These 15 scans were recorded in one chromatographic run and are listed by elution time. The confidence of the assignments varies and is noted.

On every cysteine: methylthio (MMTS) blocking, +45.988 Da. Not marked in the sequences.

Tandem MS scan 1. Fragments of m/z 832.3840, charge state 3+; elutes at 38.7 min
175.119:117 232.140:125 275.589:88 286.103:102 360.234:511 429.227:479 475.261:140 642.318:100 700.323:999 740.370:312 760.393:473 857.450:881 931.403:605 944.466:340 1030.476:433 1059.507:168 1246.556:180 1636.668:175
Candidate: IRQEDSSDVTDSTDSPPTSN(deam)GKR via the M+2 peak (high, 90%)
Intensity explained: 74%
Organism: Saccharomyces cerevisiae
Observed mass: 2494.130 Da (M+2 peak)
Annotated peaks: 175.119 [y1] | 360.234 [y3] | 475.261 [y4] | 760.393 [y7] | 857.450 [y8] | 429.227 [y8 2+] | 944.466 [y9] | 1059.507 [y10] | 642.318 [b5] | 931.403 [b8] | 1030.476 [b9] | 1246.556 [b11] | 1636.668 [b15]

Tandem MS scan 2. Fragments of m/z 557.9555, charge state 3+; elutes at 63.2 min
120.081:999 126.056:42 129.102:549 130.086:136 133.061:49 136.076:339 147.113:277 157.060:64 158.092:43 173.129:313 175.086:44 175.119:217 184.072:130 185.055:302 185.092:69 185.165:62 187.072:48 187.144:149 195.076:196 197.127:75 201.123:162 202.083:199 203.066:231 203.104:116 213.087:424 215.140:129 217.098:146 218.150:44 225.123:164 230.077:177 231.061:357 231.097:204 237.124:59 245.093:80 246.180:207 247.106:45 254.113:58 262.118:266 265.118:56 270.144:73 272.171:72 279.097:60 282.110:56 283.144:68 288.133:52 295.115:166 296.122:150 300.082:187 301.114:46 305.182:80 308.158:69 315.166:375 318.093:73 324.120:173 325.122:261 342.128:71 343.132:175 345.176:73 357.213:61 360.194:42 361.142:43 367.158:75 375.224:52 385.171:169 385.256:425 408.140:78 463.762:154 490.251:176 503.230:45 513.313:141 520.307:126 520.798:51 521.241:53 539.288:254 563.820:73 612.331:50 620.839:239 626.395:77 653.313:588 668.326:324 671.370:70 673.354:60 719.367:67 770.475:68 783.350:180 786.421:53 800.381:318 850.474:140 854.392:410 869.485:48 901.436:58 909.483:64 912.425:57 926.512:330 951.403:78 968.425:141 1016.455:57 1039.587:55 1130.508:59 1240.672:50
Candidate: DDSINSLGNNKQPLR via the M+1 peak (very high, 99%)
Intensity explained: 19%
Organism: Saccharomyces cerevisiae
Observed mass: 1670.845 Da (M+1 peak)
Annotated peaks: 175.119 [y1] | 385.256 [y3] | 513.313 [y4] | 869.485 [y7] | 926.512 [y8] | 463.762 [y8 2+] | 1039.587 [y9] | 520.307 [y9 2+] | 563.820 [y10 2+] | 1240.672 [y11] | 620.839 [y11 2+] | 231.061 [b2] | 318.093 [b3] | 158.092 [y1-NH3] | 909.483 [y8-NH3] | 612.331 [y11-NH3 2+] | 300.082 [b3-H2O] | 203.066 [a2]

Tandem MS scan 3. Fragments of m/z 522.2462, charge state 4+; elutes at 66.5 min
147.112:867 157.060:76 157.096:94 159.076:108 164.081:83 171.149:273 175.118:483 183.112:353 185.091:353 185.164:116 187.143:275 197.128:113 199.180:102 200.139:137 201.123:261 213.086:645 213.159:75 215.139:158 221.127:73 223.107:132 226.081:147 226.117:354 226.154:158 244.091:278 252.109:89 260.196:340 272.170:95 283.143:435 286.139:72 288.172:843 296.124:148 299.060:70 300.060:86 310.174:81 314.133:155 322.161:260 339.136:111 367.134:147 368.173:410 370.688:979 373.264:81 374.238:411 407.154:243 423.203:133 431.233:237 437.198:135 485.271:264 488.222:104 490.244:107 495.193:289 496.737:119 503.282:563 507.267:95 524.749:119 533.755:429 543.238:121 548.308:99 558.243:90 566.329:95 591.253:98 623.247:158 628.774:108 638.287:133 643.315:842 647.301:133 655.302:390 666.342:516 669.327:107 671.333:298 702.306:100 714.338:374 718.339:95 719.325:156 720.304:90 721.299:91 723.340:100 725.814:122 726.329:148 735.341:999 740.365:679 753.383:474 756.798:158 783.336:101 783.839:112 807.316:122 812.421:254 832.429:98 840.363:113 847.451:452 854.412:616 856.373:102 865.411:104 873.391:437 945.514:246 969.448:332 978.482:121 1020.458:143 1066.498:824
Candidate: FN(deam)NHQQLHPDTSYENIK (very low, 35%); alternatively FNN(deam)HQQLHPDTSYENIK (very low, 30%); alternatively FNNHQQ(deam)LHPDTSYENIK (very low, 20%); alternatively FNNHQ(deam)QLHPDTSYENIK (very low, 10%)
Localization is not certain.
Organism: Saccharomyces cerevisiae
Observed mass: 2084.956 Da
Annotated peaks under the best match: 147.112 [y1] | 260.196 [y2] | 374.238 [y3] | 503.282 [y4] | 666.342 [y5] | 753.383 [y6] | 854.412 [y7] | 969.448 [y8] | 1066.498 [y9] | 533.755 [y9 2+] | 1020.458 [b8] | 485.271 [y4-H2O] | 524.749 [y9-H2O 2+] | 714.338 [y12-NH3 2+] | 702.306 [b12-NH3 2+] | 783.336 [b13-H2O 2+] | 783.839 [b13-NH3 2+] | 296.124 [internal PDT-H2O] | 314.133 [internal PDT] | 367.134 [internal N(deam)NH] | 407.154 [internal YEN] | 495.193 [internal N(deam)NHQ] | 507.267 [internal HQQL]

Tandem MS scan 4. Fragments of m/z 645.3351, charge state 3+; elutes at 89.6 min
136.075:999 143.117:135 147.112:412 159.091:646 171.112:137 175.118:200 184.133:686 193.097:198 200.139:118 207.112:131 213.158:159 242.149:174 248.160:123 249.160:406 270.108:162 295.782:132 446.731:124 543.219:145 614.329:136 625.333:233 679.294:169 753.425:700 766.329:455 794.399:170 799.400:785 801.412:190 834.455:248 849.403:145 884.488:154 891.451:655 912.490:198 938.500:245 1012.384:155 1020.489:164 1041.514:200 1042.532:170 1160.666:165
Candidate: SRQLEQGIEPGDSGIAFK via the M+2 peak (high, 90%)
Intensity explained: 31%
Organism: Saccharomyces cerevisiae
Observed mass: 1932.983 Da (M+2 peak)
Annotated peaks: 147.112 [y1] | 794.399 [y8] | 891.451 [y9] | 1020.489 [y10] | 614.329 [b5] | 799.400 [b7] | 912.490 [b8] | 1041.514 [b9] | 884.488 [a8] | 242.149 [internal GIA] | 270.108 [internal PGD]

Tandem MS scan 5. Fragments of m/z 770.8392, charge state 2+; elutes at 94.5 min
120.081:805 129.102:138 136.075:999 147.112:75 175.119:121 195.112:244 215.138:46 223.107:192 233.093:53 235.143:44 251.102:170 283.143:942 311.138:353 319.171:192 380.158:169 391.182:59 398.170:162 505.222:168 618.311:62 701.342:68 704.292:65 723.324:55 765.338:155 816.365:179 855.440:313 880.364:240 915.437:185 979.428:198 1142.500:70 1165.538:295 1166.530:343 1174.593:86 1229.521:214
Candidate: FYSYVDM(ox)LNDEK via the M+1 peak (very high, 99%)
Intensity explained: 75%
Organism: Saccharomyces cerevisiae
Observed mass: 1539.664 Da (M+1 peak)
Annotated peaks: 147.112 [y1] | 391.182 [y3] | 505.222 [y4] | 618.311 [y5] | 765.338 [y6] | 880.364 [y7] | 979.428 [y8] | 1142.500 [y9] | 1229.521 [y10] | 311.138 [b2] | 398.170 [b3] | 129.102 [y1-H2O] | 701.342 [y6-CH4SO] | 816.365 [y7-CH4SO] | 915.437 [y8-CH4SO] | 380.158 [b3-H2O] | 283.143 [a2] | 223.107 [internal YS-CO] | 251.102 [internal YS] | 120.081 [immonium F] | 136.075 [immonium Y]

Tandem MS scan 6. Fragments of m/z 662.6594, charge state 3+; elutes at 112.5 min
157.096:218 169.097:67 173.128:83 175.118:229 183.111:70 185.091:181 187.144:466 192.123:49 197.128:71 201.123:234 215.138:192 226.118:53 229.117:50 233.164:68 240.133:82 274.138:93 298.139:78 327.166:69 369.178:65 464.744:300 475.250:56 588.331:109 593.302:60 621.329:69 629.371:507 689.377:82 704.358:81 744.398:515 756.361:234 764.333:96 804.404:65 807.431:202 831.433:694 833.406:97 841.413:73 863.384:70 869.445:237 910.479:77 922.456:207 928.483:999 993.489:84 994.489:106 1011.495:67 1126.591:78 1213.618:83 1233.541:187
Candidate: FLM(ox)DGTTYLPSN(deam)GGIVQR (high, 90%)
Intensity explained: 53%
Organism: Saccharomyces cerevisiae
Observed mass: 1984.956 Da
Annotated peaks: 175.118 [y1] | 629.371 [y6] | 744.398 [y7] | 831.433 [y8] | 928.483 [y9] | 464.744 [y9 2+] | 910.479 [y9-H2O] | 764.333 [b7-H2O] | 994.489 [b9-CH4SO] | 233.164 [a2] | 993.489 [precursor 2+] | 157.096 [internal PS-CO] | 185.091 [internal PS] | 475.250 [internal TYLP]

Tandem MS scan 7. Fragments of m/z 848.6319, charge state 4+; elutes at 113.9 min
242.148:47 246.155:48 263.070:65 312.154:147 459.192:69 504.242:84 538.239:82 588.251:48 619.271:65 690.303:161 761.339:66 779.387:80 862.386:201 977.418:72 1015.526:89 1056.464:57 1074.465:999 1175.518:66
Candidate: IGPFADASYKEGEVEPVDM(ox)YTPDTAADEEAR via the M+2 peak (high, 90%)
Intensity explained: 88%
Organism: Saccharomyces cerevisiae
Observed mass: 3390.498 Da (M+2 peak)
Annotated peaks: 246.155 [y2] | 504.242 [y4] | 619.271 [y5] | 690.303 [y6] | 761.339 [y7] | 862.386 [y8] | 977.418 [y9] | 1074.465 [y10] | 1175.518 [y11] | 588.251 [y11 2+] | 1056.464 [y10-H2O] | 263.070 [internal DM(ox)] | 312.154 [internal PVD] | 459.192 [internal PVDM(ox)]

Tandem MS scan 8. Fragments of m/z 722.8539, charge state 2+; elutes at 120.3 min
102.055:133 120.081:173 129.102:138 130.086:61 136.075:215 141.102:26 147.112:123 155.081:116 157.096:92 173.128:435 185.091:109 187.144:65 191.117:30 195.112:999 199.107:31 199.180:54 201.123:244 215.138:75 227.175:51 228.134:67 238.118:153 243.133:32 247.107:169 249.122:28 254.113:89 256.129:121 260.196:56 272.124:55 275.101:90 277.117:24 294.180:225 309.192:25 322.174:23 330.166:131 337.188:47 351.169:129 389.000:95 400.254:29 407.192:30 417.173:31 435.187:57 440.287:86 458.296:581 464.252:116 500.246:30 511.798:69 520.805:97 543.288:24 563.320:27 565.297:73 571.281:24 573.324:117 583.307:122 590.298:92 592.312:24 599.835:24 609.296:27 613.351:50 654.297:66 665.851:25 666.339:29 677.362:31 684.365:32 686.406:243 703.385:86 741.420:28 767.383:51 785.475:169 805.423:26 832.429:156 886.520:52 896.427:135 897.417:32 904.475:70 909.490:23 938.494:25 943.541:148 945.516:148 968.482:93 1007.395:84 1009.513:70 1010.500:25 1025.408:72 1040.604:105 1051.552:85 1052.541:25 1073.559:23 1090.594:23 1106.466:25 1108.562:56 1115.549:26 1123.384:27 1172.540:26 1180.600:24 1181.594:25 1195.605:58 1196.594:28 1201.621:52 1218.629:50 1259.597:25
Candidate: SPSYIELFQGM(ox)R via the M+1 peak (moderate, 70%)
Observed mass: 1443.693 Da (M+1 peak)
Annotated peaks: 654.297 [y5] | 767.383 [y6] | 896.427 [y7] | 1009.513 [y8] | 1259.597 [y10] | 185.091 [b2] | 272.124 [b3] | 435.187 [b4] | 590.298 [y5-CH4SO] | 703.385 [y6-CH4SO] | 832.429 [y7-CH4SO] | 945.516 [y8-CH4SO] | 1195.605 [y10-CH4SO] | 254.113 [b3-H2O] | 417.173 [b4-H2O] | 157.096 [a2] | 407.192 [a4] | 102.055 [immonium E] | 120.081 [immonium F] | 136.075 [immonium Y]

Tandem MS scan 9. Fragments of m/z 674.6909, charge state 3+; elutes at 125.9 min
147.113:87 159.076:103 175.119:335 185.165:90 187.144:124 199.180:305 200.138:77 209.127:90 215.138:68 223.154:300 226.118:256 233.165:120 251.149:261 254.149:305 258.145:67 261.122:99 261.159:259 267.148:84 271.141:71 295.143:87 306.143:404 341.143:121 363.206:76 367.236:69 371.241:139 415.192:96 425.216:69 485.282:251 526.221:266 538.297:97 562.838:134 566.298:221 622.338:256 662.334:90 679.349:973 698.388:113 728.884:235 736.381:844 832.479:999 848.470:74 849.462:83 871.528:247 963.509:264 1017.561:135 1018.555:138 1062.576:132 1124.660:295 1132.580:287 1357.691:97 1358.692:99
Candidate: TGFFLVPQN(deam)GQPLHNPVR (high, 95%)
Intensity explained: 61%
Organism: Saccharomyces cerevisiae
Observed mass: 2021.051 Da
Annotated peaks: 175.119 [y1] | 371.241 [y3] | 485.282 [y4] | 622.338 [y5] | 832.479 [y7] | 1017.561 [y9] | 1132.580 [y10] | 1357.691 [y12] | 679.349 [y12 2+] | 728.884 [y13 2+] | 159.076 [b2] | 306.143 [b3] | 566.298 [b5] | 538.297 [a5] | 223.154 [internal LH-CO] | 226.118 [internal PQ] | 233.165 [internal FL-CO] | 251.149 [internal LH] | 261.159 [internal FL] | 267.148 [internal FF-CO] | 295.143 [internal FF] | 341.143 [internal PQN(deam)] | 526.221 [internal PQN(deam)GQ] | 1358.692 [y12 isotope]

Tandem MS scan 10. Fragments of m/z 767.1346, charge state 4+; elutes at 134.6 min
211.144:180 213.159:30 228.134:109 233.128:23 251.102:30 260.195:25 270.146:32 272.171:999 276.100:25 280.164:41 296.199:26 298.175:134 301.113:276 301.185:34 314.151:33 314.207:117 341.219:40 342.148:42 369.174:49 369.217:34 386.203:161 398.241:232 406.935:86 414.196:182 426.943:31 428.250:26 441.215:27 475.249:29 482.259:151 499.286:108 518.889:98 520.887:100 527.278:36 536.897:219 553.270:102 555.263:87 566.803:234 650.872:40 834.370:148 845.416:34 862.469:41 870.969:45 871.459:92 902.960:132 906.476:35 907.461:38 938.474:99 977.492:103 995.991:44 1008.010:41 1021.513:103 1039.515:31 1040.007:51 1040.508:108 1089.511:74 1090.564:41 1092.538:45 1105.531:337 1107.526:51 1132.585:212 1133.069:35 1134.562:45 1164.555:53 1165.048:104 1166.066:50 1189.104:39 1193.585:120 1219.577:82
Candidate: GENLLPLSYSDAPIM(ox)ISDHRPVYAAYR via the M+1 peak (high, 90%)
Intensity explained: 29%
Organism: Saccharomyces cerevisiae
Observed mass: 3064.509 Da (M+1 peak)
Annotated peaks: 1132.585 [y9] | 566.803 [y9 2+] | 902.960 [y15 2+] | 938.474 [y16 2+] | 995.991 [y17 2+] | 1039.515 [y18 2+] | 1164.555 [y20 2+] | 301.113 [b3] | 414.196 [b4] | 527.278 [b5] | 845.416 [y14-H2O 2+] | 906.476 [y16-CH4SO 2+] | 386.203 [a4] | 499.286 [a5] | 280.164 [internal PLS-H2O] | 298.175 [internal PLS] | 341.219 [internal NLL] | 1165.048 [y20 2+ isotope]

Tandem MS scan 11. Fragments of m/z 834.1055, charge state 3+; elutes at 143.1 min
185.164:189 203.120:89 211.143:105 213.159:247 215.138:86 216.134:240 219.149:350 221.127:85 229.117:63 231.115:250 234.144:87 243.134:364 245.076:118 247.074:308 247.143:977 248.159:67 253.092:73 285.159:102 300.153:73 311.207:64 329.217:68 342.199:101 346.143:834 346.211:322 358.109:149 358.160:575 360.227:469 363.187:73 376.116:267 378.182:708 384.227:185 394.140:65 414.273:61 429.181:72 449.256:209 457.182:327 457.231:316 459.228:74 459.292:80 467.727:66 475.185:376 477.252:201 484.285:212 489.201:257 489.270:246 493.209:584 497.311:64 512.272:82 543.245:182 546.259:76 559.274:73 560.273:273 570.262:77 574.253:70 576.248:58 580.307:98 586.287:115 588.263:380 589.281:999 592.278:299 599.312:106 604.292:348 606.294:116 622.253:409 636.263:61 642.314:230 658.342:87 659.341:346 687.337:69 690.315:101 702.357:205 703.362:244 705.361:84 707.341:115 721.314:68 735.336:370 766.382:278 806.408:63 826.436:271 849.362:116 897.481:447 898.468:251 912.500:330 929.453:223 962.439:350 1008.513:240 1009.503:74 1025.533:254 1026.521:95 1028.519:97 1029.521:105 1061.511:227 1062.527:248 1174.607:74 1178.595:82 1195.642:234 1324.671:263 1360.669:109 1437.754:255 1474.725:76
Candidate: SKLEEDM(ox)LVIEGLQANLDHLSK via the M+2 peak (high, 90%)
Intensity explained: 17%
Organism: Saccharomyces cerevisiae
Observed mass: 2499.295 Da (M+2 peak)
Annotated peaks: 234.144 [y2] | 484.285 [y4] | 599.312 [y5] | 826.436 [y7] | 897.481 [y8] | 1025.533 [y9] | 1195.642 [y11] | 1324.671 [y12] | 1437.754 [y13] | 216.134 [b2] | 329.217 [b3] | 849.362 [b7] | 962.439 [b8] | 1061.511 [b9] | 1174.607 [b10] | 1360.669 [b12] | 1008.513 [y9-NH3] | 1178.595 [y11-NH3] | 311.207 [b3-H2O]

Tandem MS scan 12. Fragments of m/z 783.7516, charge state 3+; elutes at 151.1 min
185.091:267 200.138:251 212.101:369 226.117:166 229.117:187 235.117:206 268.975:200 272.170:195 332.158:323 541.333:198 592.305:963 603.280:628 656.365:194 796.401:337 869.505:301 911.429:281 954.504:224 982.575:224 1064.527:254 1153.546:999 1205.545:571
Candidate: KADLIDLAN(deam)KLEIDGFPNYAK (low, 50%); alternatively KADLIDLANKLEIDGFPNYAK via the M+1 peak (low, 40%)
A deamidated peptide is hard to tell from a heavier isotope of the unmodified one.
Organism: Saccharomyces cerevisiae
Observed mass: 2348.233 Da
Annotated peaks under the best match: 592.305 [y5] | 796.401 [y7] | 911.429 [y8] | 1153.546 [y10] | 200.138 [b2] | 541.333 [b5] | 656.365 [b6] | 212.101 [internal PN] | 229.117 [internal DL]

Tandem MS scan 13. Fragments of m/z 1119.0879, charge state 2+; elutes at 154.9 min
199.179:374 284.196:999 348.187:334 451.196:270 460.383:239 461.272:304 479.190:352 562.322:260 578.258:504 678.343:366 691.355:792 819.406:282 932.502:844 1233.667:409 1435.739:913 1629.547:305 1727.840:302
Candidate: LLGLNSGFSN(deam)STILQETLNSK (high, 85%)
Intensity explained: 67%
Organism: Saccharomyces cerevisiae
Observed mass: 2236.161 Da
Annotated peaks: 348.187 [y3] | 461.272 [y4] | 562.322 [y5] | 691.355 [y6] | 932.502 [y8] | 1233.667 [y11] | 1435.739 [y13] | 284.196 [b3] | 199.179 [a2]

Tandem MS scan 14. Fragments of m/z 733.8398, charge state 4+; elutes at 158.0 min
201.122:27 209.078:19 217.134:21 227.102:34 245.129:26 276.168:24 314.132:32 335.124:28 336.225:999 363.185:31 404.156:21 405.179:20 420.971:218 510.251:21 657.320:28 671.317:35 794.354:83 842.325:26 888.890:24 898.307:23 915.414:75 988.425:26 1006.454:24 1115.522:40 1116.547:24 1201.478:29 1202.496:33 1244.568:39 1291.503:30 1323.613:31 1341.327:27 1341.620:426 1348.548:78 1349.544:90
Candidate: IGVTCGPHGSPDFFKPESIEEFFSEK via the M+2 peak (high, 90%)
Intensity explained: 28%
Organism: Saccharomyces cerevisiae
Observed mass: 2931.330 Da (M+2 peak)
Annotated peaks: 363.185 [y3] | 510.251 [y4] | 657.320 [y5] | 915.414 [y7] | 1115.522 [y9] | 1244.568 [y10] | 1341.620 [y11] | 671.317 [y11 2+] | 1323.613 [y11-H2O] | 314.132 [internal PES]

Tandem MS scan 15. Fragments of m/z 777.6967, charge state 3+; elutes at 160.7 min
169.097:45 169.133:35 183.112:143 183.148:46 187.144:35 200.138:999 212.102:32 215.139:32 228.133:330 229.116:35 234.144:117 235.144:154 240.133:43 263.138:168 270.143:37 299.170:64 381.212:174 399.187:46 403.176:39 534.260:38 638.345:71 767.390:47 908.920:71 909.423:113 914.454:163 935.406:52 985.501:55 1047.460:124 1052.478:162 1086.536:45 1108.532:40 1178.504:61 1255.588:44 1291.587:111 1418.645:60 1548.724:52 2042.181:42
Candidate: NIASEPATEYFTAFESGIFSK and a sodium ion in place of a proton (+21.982 Da), position not fixed by the fragments (high, 90%)
Organism: Saccharomyces cerevisiae
Observed mass: 2330.068 Da
Annotated peaks: 234.144 [y2] | 381.212 [y3] | 638.345 [y6] | 767.390 [y7] | 914.454 [y8] | 985.501 [y9] | 1086.536 [y10] | 908.920 [y16 2+] | 1052.478 [y19 2+] | 228.133 [b2] | 299.170 [b3] | 935.406 [b9] | 200.138 [a2] | 169.097 [internal PA] | 270.143 [internal PAT] | 399.187 [internal EPAT] | 909.423 [y16 2+ isotope]

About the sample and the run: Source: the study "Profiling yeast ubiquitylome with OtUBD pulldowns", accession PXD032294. Organism of origin: Saccharomyces cerevisiae. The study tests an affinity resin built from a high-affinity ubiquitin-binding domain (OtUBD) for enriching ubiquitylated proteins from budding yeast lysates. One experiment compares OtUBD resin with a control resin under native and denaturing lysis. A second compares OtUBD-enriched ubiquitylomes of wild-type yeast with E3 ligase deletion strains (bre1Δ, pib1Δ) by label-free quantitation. Sample conditions: material: whole cell lysate, affinity pulldown eluate; medium: YPD; time: mid-exponential phase. Digest: trypsin. Measured on Q Exactive.